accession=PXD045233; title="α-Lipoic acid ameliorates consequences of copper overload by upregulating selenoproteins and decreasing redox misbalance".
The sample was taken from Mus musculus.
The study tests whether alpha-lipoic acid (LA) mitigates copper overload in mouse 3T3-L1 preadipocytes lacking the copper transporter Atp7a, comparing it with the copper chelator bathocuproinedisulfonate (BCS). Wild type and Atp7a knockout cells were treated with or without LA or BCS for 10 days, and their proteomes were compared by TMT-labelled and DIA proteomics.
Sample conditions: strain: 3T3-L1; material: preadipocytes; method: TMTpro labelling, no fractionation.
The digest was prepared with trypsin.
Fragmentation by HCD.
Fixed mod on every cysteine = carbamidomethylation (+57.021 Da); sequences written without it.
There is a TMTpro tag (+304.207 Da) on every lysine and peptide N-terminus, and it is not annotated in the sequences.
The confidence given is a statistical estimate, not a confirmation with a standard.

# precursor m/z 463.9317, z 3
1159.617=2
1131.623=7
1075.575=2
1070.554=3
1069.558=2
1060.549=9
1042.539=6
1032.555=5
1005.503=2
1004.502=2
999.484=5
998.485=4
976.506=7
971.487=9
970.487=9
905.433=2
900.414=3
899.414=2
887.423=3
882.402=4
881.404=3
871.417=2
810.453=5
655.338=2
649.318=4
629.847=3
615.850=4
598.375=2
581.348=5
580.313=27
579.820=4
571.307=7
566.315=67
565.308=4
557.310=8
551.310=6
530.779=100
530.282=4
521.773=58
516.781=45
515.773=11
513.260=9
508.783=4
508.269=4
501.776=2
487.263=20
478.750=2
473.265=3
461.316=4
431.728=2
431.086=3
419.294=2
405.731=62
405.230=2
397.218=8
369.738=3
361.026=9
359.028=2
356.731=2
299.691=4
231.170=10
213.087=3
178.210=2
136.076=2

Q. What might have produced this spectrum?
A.
1. RHPDYSVVL (0.99)

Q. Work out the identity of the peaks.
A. 136.08 = Imm-Y | 213.09 = int PD | 231.17 = y_2 | 299.69 = b_2^2+ | 397.22 = b_4-17^2+ | 405.73 = b_4^2+ | 461.32 = b_1 | 478.75 = b_5-17^2+ | 487.26 = b_5^2+ | 521.77 = b_6-18^2+ | 530.78 = b_6^2+ | 571.31 = b_7-18^2+ | 580.31 = b_7^2+ | 581.35 = b_2-17 | 598.38 = b_2 | 629.85 = b_8^2+ | 810.45 = b_4 | 1032.56 = a_6 | 1042.54 = b_6-18 | 1060.55 = b_6 | 1131.62 = a_7 | 1159.62 = b_7

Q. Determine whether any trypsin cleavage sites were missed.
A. Count: 1. Location: after R1.

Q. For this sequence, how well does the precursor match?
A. m/z calculated: 463.9318. Resulting error: -0.3 ppm.